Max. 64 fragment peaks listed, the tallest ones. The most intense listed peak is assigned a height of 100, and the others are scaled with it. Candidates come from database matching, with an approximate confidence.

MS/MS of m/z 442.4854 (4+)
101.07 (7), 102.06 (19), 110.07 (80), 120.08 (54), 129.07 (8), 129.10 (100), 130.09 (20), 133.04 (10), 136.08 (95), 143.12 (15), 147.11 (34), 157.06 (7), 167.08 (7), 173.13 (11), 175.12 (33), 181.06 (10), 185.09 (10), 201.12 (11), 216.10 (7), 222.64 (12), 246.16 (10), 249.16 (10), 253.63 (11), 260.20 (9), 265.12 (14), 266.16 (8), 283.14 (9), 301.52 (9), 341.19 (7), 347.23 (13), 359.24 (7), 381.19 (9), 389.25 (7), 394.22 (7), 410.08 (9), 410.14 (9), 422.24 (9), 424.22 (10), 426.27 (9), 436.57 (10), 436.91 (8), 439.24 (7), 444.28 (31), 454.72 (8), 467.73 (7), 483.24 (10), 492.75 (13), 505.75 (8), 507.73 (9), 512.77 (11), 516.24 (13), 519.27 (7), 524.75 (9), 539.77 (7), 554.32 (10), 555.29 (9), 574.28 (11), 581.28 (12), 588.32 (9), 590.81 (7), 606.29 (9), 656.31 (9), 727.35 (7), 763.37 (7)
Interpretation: HKDFHKDLGTGSPSLK (high)
Mods: none
Elemental formula: C78H123N23O24
Calculated mass: 1765.9111 Da
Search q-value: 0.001
Source protein: UspA domain-containing protein (DPMN_004546, A0A9D4MN04)
Location: 159-174
Precursor neutral mass: 1765.912 Da
Order not fixed by the main ion series: H1-K2, F4-D7, L8-G9, T10-S12
Annotated peaks: 147.11 y1; 260.20 y2; 347.23 y3; 444.28 y4; 222.64 y4(2+); 266.16 b2; 381.19 b3; 454.72 b7(2+); 539.77 b9(2+); 129.10 y1-H2O; 130.09 y1-NH3; 426.27 y4-H2O; 216.10 int(GTG); 110.07 imm(H); 120.08 imm(F)

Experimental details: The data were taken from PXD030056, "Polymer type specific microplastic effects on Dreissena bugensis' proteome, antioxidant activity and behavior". Sample from Dreissena rostriformis bugensis. Digestion of the proteins employed trypsin. Instrument: Q Exactive HF-X.